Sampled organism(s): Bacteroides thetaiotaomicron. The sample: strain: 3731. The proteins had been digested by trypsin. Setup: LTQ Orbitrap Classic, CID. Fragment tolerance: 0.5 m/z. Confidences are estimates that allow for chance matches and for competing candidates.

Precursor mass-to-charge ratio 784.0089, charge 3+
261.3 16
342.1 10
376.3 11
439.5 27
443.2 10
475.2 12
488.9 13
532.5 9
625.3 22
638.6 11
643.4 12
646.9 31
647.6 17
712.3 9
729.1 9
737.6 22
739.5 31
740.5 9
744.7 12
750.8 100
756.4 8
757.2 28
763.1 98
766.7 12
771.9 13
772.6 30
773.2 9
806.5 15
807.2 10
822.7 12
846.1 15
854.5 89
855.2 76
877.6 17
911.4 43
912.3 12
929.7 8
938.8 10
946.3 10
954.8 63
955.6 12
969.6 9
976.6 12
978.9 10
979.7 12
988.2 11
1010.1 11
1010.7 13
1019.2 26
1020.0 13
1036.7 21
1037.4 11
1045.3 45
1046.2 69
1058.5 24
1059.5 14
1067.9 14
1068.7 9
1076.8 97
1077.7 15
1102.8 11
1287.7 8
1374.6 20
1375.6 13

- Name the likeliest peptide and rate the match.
  TPDESLPHVSNDM(ox)GDTYVDNK (0.99)

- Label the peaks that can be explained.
  261.3  y2+
376.3  y3+
439.5  b8++
443.2  b4+
475.2  y4+
488.9  b9++
532.5  b10++
625.3  b6-H2O+
638.6  y5+ or b12-NH3++
643.4  b6+
646.9  b12++
737.6  y13++
739.5  y6+
750.8  y20+++
854.5  y7+
877.6  b8+
911.4  y8+ or y16++
938.8  b17++
954.8  y17++
976.6  b9+
988.2  b18++
1019.2  y18++
1036.7  b19-H2O++
1045.3  b19++
1058.5  y9+
1059.5  y9+ 13C
1076.8  y19++
1102.8  b20++
1287.7  y11+
1374.6  y12+
1375.6  y12+ 13C